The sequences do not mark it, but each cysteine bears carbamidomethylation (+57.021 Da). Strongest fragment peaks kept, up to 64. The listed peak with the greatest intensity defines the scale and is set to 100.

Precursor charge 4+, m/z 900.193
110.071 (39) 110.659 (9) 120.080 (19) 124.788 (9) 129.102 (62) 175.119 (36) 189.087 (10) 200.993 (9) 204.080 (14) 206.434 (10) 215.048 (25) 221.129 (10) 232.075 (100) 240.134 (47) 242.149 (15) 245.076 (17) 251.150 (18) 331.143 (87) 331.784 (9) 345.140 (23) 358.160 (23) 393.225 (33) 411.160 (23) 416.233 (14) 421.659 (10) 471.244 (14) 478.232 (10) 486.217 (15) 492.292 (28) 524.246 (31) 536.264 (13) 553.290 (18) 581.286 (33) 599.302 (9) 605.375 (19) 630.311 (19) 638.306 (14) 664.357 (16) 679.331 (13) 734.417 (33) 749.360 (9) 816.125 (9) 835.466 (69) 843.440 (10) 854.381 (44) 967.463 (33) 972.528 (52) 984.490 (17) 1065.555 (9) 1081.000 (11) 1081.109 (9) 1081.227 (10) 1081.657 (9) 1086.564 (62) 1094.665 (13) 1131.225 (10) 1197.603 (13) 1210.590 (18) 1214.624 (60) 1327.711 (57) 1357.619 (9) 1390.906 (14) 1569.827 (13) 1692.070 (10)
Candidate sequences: {"ACVVHGSDLKDMTSEQLDEILK[+42.0106]NHTEIVFAR": 0.45, "ACVVHGSDLK[+42.0106]DMTSEQLDEILKNHTEIVFAR": 0.45}
Source protein: Sodium/potassium-transporting ATPase subunit alpha-2 (ATP1A2, P50993) | Protein positions: 659-689 | Measured neutral mass: 3596.743 Da
Identified fragments (top candidate):
110.071 (39)(immonium H) 110.659 (9)(n/a) 120.080 (19)(immonium F) 124.788 (9)(n/a) 129.102 (62)(n/a) 175.119 (36)(y1) 189.087 (10)(n/a) 200.993 (9)(n/a) 204.080 (14)(a2) 206.434 (10)(n/a) 215.048 (25)(n/a) 221.129 (10)(n/a) 232.075 (100)(b2) 240.134 (47)(n/a) 242.149 (15)(n/a) 245.076 (17)(n/a) 251.150 (18)(n/a) 331.143 (87)(b3) 331.784 (9)(n/a) 345.140 (23)(int. SEQ) 358.160 (23)(int. LDE) 393.225 (33)(y3) 411.160 (23)(n/a) 416.233 (14)(n/a) 421.659 (10)(n/a) 471.244 (14)(int. LDEI) 478.232 (10)(n/a) 486.217 (15)(int. EQLD) 492.292 (28)(y4) 524.246 (31)(n/a) 536.264 (13)(n/a) 553.290 (18)(n/a) 581.286 (33)(n/a) 599.302 (9)(n/a) 605.375 (19)(y5) 630.311 (19)(n/a) 638.306 (14)(n/a) 664.357 (16)(n/a) 679.331 (13)(n/a) 734.417 (33)(y6) 749.360 (9)(n/a) 816.125 (9)(n/a) 835.466 (69)(y7) 843.440 (10)(n/a) 854.381 (44)(n/a) 967.463 (33)(n/a) 972.528 (52)(y8) 984.490 (17)(n/a) 1065.555 (9)(n/a) 1081.000 (11)(n/a) 1081.109 (9)(n/a) 1081.227 (10)(n/a) 1081.657 (9)(n/a) 1086.564 (62)(y9) 1094.665 (13)(n/a) 1131.225 (10)(n/a) 1197.603 (13)(n/a) 1210.590 (18)(n/a) 1214.624 (60)(n/a) 1327.711 (57)(n/a) 1357.619 (9)(n/a) 1390.906 (14)(n/a) 1569.827 (13)(n/a) 1692.070 (10)(n/a)

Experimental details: The specimen is from Homo sapiens. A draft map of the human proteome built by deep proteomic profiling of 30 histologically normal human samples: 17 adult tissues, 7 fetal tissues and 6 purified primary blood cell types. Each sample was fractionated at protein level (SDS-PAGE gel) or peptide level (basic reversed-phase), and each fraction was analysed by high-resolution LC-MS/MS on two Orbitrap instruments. Recorded for this sample: clinical group: histologically normal; time: adult; material: frontal cortex; extract: SDS-PAGE gel protein fractionation; method: gel fractionation, LTQ Orbitrap Elite; fraction: 08. enzyme=trypsin. Peptides were fragmented with HCD.